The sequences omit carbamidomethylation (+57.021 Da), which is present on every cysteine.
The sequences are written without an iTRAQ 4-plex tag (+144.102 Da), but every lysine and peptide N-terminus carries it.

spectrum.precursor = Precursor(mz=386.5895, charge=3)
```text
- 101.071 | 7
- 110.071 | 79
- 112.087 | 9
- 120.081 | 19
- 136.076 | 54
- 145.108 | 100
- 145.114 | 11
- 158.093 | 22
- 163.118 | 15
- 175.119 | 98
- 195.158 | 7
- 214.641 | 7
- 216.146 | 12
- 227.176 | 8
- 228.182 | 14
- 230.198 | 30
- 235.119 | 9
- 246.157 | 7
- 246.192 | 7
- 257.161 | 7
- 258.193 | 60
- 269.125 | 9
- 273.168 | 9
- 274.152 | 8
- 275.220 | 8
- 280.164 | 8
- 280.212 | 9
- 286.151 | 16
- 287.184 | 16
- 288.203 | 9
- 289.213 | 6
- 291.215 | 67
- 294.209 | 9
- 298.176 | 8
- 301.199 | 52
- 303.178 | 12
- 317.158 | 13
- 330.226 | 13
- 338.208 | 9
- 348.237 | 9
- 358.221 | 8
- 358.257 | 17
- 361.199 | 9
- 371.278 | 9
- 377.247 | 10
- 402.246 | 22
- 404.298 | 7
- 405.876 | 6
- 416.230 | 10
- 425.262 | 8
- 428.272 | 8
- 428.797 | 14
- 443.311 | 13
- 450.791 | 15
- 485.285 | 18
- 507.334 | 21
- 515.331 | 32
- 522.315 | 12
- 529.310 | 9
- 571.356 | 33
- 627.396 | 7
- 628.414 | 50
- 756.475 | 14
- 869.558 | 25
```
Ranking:
  LGKPSLVR (highly likely, 85%)
Modified residues: only the fixed ones; Calculated monoisotopic mass: 1156.7536 Da; Backbone bonds with an ion: 3 of 7; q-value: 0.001; Source protein: ATPase family AAA domain-containing protein 3A (Atad3a, Q925I1); Position in protein: 278-285; Protein's organism: Mus musculus; Measured neutral mass: 1156.747 Da; Order taken from the database: G2-K3, P4-V7
Annotation:
175.119,y1 +R
571.356,y5
450.791,y7++ +GK
258.193,b1 +L
294.209,b3++ +GK
158.093,y1-NH3
257.161,y2-NH3
377.247,b5-H2O++
230.198,a1
280.164,int(PSL-H2O)
298.176,int(PSL)
112.087,Imm-R-NH3
145.108,whole tag

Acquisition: The biological material was derived from Mus musculus. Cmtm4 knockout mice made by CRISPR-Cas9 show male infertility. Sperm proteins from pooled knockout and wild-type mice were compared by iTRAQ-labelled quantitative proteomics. Digestion enzyme: trypsin. Data acquired on Q Exactive.